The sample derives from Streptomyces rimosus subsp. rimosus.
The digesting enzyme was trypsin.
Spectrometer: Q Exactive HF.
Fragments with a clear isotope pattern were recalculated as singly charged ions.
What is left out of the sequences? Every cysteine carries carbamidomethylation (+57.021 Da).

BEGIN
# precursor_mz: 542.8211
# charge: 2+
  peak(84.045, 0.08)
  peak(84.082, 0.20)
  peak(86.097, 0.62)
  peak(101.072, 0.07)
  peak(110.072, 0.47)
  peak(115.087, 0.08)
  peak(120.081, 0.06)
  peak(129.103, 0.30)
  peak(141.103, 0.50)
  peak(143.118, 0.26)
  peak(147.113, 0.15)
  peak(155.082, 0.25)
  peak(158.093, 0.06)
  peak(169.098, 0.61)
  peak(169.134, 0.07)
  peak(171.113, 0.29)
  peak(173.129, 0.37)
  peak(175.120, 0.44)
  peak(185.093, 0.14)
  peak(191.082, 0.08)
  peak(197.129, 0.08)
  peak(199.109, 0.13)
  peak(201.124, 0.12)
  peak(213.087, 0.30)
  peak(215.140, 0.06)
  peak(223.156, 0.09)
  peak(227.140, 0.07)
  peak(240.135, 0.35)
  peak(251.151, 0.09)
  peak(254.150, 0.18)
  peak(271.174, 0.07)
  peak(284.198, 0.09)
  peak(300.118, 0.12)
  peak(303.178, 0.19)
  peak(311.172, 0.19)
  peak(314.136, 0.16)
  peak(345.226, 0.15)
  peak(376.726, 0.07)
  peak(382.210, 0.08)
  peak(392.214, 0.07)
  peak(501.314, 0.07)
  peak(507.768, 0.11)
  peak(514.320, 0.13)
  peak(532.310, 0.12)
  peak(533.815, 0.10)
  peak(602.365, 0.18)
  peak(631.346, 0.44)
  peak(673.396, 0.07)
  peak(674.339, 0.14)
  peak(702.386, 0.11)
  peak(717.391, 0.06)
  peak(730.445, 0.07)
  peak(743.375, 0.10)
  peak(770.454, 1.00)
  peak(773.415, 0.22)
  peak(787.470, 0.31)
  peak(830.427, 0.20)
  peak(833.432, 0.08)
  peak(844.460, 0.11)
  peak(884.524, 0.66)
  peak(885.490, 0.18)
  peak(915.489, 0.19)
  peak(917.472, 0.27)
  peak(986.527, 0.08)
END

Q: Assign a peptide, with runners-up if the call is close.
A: TVPGVVGQTVK
Confidence in the match: confident, 99%

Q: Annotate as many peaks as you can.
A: {"147.113": "y1+", "532.310": "y5+", "730.445": "y7+", "787.470": "y8+", "884.524": "y9+", "201.124": "b2+", "129.103": "y1-H2O+", "173.129": "a2+", "533.815": "prec-H2O++", "254.150": "int. VPG", "84.045": "imm. Q-NH3", "84.082": "imm. K-NH3", "101.072": "imm. Q"}